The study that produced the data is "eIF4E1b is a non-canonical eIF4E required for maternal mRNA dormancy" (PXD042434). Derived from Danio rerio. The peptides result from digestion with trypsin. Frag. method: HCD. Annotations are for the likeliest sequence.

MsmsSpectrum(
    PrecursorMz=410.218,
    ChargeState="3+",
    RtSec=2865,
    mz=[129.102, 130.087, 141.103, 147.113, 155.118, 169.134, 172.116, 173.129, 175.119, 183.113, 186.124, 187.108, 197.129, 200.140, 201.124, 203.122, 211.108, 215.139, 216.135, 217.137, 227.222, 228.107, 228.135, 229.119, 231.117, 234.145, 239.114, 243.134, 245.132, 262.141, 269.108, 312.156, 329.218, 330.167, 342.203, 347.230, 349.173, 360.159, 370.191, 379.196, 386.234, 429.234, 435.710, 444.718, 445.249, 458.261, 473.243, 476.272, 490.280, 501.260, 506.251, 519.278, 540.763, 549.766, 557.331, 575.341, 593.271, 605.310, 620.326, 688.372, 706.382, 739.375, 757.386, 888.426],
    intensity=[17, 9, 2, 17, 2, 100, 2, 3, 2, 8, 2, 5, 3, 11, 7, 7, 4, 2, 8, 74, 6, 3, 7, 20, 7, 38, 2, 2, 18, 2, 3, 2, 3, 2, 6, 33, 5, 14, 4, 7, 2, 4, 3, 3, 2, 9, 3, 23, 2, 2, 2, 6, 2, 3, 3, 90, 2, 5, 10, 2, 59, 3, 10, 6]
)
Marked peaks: 147.11 [y1+], 262.14 [y2+], 349.17 [y3+], 519.28 [y5+], 620.33 [y6+], 757.39 [y7+], 379.20 [y7++], 888.43 [y8+], 444.72 [y8++], 501.26 [y9++], 228.14 [b2+], 129.10 [y1-H2O+], 130.09 [y1-NH3+], 739.38 [y7-H2O+], 370.19 [y7-H2O++], 435.71 [y8-H2O++], 549.77 [y10-NH3++], 211.11 [b2-NH3+], 200.14 [a2+]
Top candidate: LNLMHTGLSDK
Assignment confidence: 99%
Chemical formula: C52H89N15O17S | Explained intensity: 18% | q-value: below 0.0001 | Protein: NLR family member X1 (nlrx1, E7FDW7) | Residues: 833-843 | Protein's organism: Danio rerio | Neutral mass: 1227.632 Da | Residues whose order the peaks leave open: L1-N2, G7-L8